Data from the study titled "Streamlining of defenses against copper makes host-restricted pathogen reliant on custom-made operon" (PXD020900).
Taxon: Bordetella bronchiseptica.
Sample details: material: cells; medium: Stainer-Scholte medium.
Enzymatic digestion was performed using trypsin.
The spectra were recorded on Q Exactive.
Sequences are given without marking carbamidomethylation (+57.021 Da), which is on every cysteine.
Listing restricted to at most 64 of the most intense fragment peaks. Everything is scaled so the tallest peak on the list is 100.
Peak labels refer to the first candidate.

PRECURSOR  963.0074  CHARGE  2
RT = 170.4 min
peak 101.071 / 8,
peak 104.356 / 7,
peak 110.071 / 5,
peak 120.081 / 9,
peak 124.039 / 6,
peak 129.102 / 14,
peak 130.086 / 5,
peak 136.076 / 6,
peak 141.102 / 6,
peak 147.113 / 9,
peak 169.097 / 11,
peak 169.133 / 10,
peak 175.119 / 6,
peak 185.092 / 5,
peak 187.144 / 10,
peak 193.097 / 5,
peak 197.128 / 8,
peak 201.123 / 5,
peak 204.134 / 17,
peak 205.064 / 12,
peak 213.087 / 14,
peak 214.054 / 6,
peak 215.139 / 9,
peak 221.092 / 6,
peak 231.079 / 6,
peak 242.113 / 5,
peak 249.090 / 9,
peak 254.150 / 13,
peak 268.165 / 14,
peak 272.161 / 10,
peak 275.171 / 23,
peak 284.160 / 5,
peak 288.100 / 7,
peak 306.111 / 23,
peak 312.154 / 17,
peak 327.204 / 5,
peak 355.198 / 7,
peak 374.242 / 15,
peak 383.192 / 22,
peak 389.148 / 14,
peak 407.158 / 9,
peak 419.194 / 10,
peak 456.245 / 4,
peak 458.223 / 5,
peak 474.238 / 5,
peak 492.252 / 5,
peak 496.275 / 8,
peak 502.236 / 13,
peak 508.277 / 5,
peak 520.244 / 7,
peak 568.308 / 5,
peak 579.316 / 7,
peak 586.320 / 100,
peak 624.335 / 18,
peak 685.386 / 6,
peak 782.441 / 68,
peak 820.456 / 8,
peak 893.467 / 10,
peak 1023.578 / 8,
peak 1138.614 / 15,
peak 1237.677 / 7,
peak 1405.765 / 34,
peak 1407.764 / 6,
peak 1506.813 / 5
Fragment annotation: 101.07 -> immonium Q, 129.10 -> y1-H2O, 130.09 -> y1-NH3, 141.10 -> int. PA-CO, 147.11 -> y1, 169.10 -> int. PA, 185.09 -> int. PD-CO, 187.14 -> a2, 197.13 -> b2-H2O, 204.13 -> y2, 205.06 -> int. GM[+15.9949], 213.09 -> int. PD, 215.14 -> b2, 231.08 -> int. M[+15.9949]T-H2O, 249.09 -> int. M[+15.9949]T, 254.15 -> b3-H2O, 268.17 -> int. PAV, 272.16 -> b3, 275.17 -> y3, 288.10 -> int. TGM[+15.9949]-H2O, 306.11 -> int. TGM[+15.9949], 312.15 -> int. VPD, 355.20 -> b4-CH4SO, 374.24 -> y4, 383.19 -> int. PAVD, 407.16 -> int. TGM[+15.9949]T, 419.19 -> b4, 456.25 -> b5-CH4SO, 492.25 -> a5, 496.28 -> int. PAVDL, 502.24 -> b5-H2O, 508.28 -> int. PVPDV, 520.24 -> b5, 568.31 -> y6-H2O, 579.32 -> int. PVPDVA, 586.32 -> y6, 624.34 -> b7-CH4SO, 685.39 -> y7, 782.44 -> y8, 893.47 -> y9-NH3, 1023.58 -> y10, 1138.61 -> y11, 1237.68 -> y12, 1405.77 -> y14, 1506.81 -> y15
Candidate peptides: {"ITGM[+15.9949]TPAVDLQPVPDVAGK": "99%"}
Calculated mass: 1923.9976 Da
Precursor mass error: +1.4 ppm
Cleavages seen: 14 of 18
Protein's organism: Bordetella bronchiseptica
Observed mass: 1924.000 Da
Residues whose order the peaks leave open: I1-T2, P6-A7, L10-Q11, P14-D15